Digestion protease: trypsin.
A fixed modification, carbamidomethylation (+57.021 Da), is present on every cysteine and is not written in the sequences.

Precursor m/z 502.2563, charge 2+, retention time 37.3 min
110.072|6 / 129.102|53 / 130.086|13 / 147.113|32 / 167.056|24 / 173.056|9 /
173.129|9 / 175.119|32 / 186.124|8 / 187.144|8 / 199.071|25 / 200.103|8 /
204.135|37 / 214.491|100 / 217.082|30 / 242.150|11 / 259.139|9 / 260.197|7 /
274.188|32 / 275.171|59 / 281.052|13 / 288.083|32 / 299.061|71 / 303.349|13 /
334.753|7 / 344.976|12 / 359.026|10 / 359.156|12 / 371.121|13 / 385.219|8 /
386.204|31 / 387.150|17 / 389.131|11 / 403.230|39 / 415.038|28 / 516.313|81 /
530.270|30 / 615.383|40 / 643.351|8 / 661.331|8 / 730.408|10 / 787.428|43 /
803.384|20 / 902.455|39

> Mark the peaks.
147.113	y1
204.135	y2
275.171	y3
403.230	y4
516.313	y5
615.383	y6
730.408	y7
787.428	y8
902.455	y9
217.082	b2
389.131	b4
129.102	y1-H2O
130.086	y1-NH3
186.124	y2-H2O
385.219	y4-H2O
386.204	y4-NH3
199.071	b2-H2O
371.121	b4-H2O
173.056	internal-N[Deamidated]G
200.103	internal-QA
242.150	internal-IQ
288.083	internal-N[Deamidated]GD
387.150	internal-N[Deamidated]GDV

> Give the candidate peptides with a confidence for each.
TN[Deamidated]GDVIQAGK
P(correct): 99%

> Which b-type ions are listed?
b2 and b4.

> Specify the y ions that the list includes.
y1, y2, y3, y4, y5, y6, y7, y8 and y9.

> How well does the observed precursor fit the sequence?
That is an error of -0.1 ppm, since the calculated m/z is 502.2564.